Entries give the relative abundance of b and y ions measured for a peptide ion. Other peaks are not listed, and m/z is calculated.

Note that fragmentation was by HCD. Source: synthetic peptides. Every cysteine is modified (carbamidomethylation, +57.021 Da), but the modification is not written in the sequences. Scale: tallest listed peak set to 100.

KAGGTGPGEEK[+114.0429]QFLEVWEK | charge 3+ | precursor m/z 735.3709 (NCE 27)
147.1128	23	y1
200.1394	10	b2
257.1608	2	b3
276.1554	24	y2
314.1823	7	b4
415.2299	14	b5
462.2347	62	y3
472.2514	22	b6
561.3031	44	y4
563.7780	34	b11^2
569.3042	2	b7
626.3256	14	b8
627.8073	32	b12^2
660.8510	27	y9^2
690.3457	54	y5
701.3415	22	b13^2
725.3723	9	y10^2
755.3682	43	b9
757.8835	13	b14^2
803.4298	69	y6
822.4048	18	b15^2
866.9307	17	y13^2
871.9390	21	b16^2
884.4108	59	b10
895.4414	16	y14^2
945.9653	8	y15^2
950.4982	100	y7
964.9787	8	b17^2
974.4760	5	y16^2
1002.9867	19	y17^2
1029.5000	11	b18^2
1038.5052	18	y18^2
1078.5568	52	y8
1126.5487	12	b11
1254.6073	3	b12
1320.6947	6	y9

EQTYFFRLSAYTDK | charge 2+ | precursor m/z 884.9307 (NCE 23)
147.1128	76	y1
258.1085	19	b2
262.1397	62	y2
359.1561	19	b3
363.1874	81	y3
522.2195	10	b4
526.2507	43	y4
597.2878	29	y5
684.3199	19	y6
705.8563	14	y11^2
756.3801	62	y12^2
797.4039	19	y7
811.8779	33	b13^2
820.4094	100	y13^2
953.5051	19	y8
972.4574	14	b7
1085.5415	19	b8
1100.5735	19	y9
1172.5735	10	b9
1243.6106	33	b10
1247.6418	10	y10
1406.6740	38	b11
1410.7052	14	y11
1507.7216	24	b12
1622.7485	33	b13

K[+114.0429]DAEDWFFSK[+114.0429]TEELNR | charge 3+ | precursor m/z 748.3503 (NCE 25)
175.1190	10	y1
289.1619	15	y2
358.1721	16	b2
402.2459	17	y3
429.2092	8	b3
430.1827	4	b6^2
502.2620	28	y7^2
503.7169	7	b7^2
531.2885	25	y4
545.7780	53	y8^2
558.2518	9	b4
577.2511	5	b8^2
619.3122	57	y9^2
620.7671	4	b9^2
660.3311	42	y5
673.2787	21	b5
692.8464	19	y10^2
741.8361	15	b10^2
761.3788	100	y6
785.8860	16	y11^2
792.3599	8	b11^2
843.3995	6	y12^2
856.8812	4	b12^2
859.3581	39	b6
907.9208	7	y13^2
921.4025	5	b13^2
943.4394	22	y14^2
977.9445	3	b14^2
1000.9529	9	y15^2
1003.5167	20	y7
1006.4265	51	b7
1034.9659	2	b15^2
1090.5487	40	y8
1153.4949	23	b8
1237.6172	22	y9
1240.5270	9	b9
1384.6855	3	y10

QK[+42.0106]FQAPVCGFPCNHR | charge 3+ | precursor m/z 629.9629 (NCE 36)
175.1190	25	y1
299.1714	13	b2
312.1779	5	y2
323.1714	4	b5^2
342.1557	27	y5^2
371.6978	3	b6^2
426.2208	5	y3
446.2398	14	b3
524.2160	6	y8^2
574.2984	7	b4
586.2515	16	y4
622.2766	7	y10^2
645.3355	30	b5
683.3042	100	y5
830.3726	13	y6
887.3941	46	y7
1047.4247	44	y8
1146.4932	7	y9
1243.5459	17	y10

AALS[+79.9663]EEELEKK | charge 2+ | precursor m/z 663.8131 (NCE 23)
147.1128	29	y1
256.1656	29	b3
275.2078	100	y2
404.2504	25	y3
517.3344	31	y4
536.2339	40	y8^2
592.7759	49	y9^2
628.2945	43	y10^2
646.3770	27	y5
775.4196	27	y6
810.2917	23	b7
904.4622	33	y7
1052.4183	34	b9
1071.4606	41	y8
1180.5133	18	b10

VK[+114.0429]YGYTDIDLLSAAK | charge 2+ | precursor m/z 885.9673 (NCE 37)
147.1128	37	y1
218.1499	40	y2
289.1870	26	y3
342.2136	41	b2
376.2191	100	y4
489.3031	50	y5
505.2769	40	b3
562.2984	6	b4
602.3872	52	y6
717.4141	39	y7
725.3617	6	b5
826.4094	5	b6
830.4982	23	y8
941.4363	26	b7
945.5251	17	y9
1046.5729	31	y10
1054.5204	4	b8
1169.5474	12	b9
1209.6361	13	y11
1266.6576	43	y12
1282.6313	4	b10
1429.7209	45	y13

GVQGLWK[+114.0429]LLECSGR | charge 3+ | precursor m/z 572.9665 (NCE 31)
157.0972	19	b2
175.1190	3	y1
232.1404	5	y2
240.1052	2	y4^2
285.1557	12	b3
319.1725	14	y3
342.1772	6	b4
361.1685	6	y6^2
442.2429	3	b7^2
455.2613	7	b5
479.2031	46	y4
498.7849	2	b8^2
538.7795	16	y8^2
608.2457	100	y5
631.8192	41	y9^2
641.3406	4	b6
688.3612	9	y10^2
716.8719	20	y11^2
721.3298	73	y6
771.8903	24	b13^2
780.9012	11	y12^2
834.4138	58	y7
883.4785	7	b7
996.5625	10	b8
1076.5518	17	y8
1262.6310	4	y9

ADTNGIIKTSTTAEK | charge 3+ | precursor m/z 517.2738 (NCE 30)
147.1128	19	y1
187.0713	29	b2
276.1554	9	y2
288.1190	5	b3
347.1925	7	y3
433.2349	8	y8^2
448.2402	6	y4
489.7769	9	y9^2
546.3190	4	y10^2
549.2878	7	y5
574.8297	29	y11^2
631.8512	25	y12^2
636.3199	14	y6
682.3750	100	y13^2
737.3676	30	y7
739.8885	64	y14^2
865.4625	22	y8
978.5466	21	y9
1148.6521	3	y11

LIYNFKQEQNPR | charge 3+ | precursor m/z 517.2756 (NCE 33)
175.1190	7	y1
227.1754	20	b2
272.1717	17	y2
386.2146	10	y3
450.2383	14	y7^2
514.2732	17	y4
523.7725	28	y8^2
580.7940	29	y9^2
643.3158	29	y5
662.3256	100	y10^2
718.8677	20	y11^2
771.3744	63	y6
899.4694	25	y7
1046.5377	15	y8
1160.5807	3	y9

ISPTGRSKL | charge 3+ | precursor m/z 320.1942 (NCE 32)
132.1019	5	y1
201.1234	7	b2
260.1969	2	y2
331.2032	4	y6^2
347.2289	2	y3
379.7296	19	y7^2
414.2403	1	b8^2
423.2456	1	y8^2
503.3300	2	y4
560.3515	33	y5
661.3992	100	y6
758.4519	5	y7

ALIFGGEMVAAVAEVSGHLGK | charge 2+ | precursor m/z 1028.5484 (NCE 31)
147.1128	2	y1
185.1284	31	b2
204.1343	5	y2
298.2125	39	b3
317.2183	7	y3
454.2773	8	y4
502.3024	3	b5
511.2987	16	y5
559.3239	3	b6
598.3307	33	y6
688.3665	17	b7
697.3992	16	y7
806.4116	8	y17^2
819.4069	18	b8
826.4418	19	y8
879.9458	11	y18^2
897.4789	56	y9
918.4753	13	b9
936.4879	8	y19^2
989.5125	11	b10
996.5472	42	y10
1060.5496	10	b11
1067.5844	56	y11
1138.6215	100	y12
1159.6180	3	b12
1237.6899	44	y13
1368.7303	35	y14
1554.7944	11	y16
1611.8159	29	y17
1758.8843	12	y18

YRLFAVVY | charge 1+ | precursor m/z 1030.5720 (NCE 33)
281.1496	4	y2
320.1717	25	b2
433.2558	8	b3
580.3242	13	b4
651.3613	17	b5
750.4297	31	b6
849.4981	49	b7
867.5087	100	y7

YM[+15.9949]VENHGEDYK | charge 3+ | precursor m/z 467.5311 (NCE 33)
147.1128	36	y1
310.1761	100	y2
311.1060	19	b2
374.6667	4	y6^2
410.1744	3	b3
425.2031	5	y3
431.6881	7	y7^2
488.6951	1	b8^2
496.2094	8	y8^2
545.7437	19	y9^2
554.2457	2	y4
611.2672	24	y5
619.2614	9	y10^2
748.3260	8	y6
847.3403	3	b7
862.3690	9	y7
991.4116	7	y8
1091.4098	2	b9